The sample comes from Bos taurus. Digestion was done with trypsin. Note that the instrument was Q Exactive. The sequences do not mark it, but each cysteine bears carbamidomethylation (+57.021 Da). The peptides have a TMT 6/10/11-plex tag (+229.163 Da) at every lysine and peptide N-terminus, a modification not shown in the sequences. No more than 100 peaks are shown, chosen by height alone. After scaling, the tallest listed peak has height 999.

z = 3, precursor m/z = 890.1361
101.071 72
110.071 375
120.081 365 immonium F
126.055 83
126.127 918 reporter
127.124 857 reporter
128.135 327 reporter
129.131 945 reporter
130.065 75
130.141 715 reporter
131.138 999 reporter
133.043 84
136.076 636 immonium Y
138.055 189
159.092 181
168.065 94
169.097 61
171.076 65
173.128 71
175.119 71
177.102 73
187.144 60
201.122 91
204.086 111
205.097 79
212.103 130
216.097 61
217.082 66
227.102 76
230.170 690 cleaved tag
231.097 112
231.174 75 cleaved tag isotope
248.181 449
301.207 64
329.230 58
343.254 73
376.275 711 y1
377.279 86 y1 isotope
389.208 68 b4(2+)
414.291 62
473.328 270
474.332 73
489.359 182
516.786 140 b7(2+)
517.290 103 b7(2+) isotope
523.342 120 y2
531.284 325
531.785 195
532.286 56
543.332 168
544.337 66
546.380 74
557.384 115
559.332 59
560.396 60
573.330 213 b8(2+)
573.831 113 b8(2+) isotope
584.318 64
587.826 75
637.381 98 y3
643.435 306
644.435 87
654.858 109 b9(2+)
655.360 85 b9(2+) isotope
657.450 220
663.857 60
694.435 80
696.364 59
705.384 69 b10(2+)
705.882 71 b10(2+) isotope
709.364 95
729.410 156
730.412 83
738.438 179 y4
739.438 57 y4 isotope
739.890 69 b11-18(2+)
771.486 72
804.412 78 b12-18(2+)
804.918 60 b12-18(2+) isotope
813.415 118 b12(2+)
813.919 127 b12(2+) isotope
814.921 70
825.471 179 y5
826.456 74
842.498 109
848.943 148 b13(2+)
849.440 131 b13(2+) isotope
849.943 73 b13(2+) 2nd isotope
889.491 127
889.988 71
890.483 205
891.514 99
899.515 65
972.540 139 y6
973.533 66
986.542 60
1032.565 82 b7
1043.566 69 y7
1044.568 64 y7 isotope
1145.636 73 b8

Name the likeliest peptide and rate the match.
FREDALALYTSEAFSTNFK - near certain

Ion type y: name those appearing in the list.
y1, y2, y3, y4, y5, y6 and y7.

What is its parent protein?
Serpin A3-8 (SERPINA3-8, A6QPQ2), residues 150 to 168.

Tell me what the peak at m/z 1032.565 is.
The signal at m/z 1032.565 corresponds to b7, namely the first 7 residues (FREDALA), charge 1+.

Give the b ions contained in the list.
b4, b7, b8, b9, b10, b12 and b13.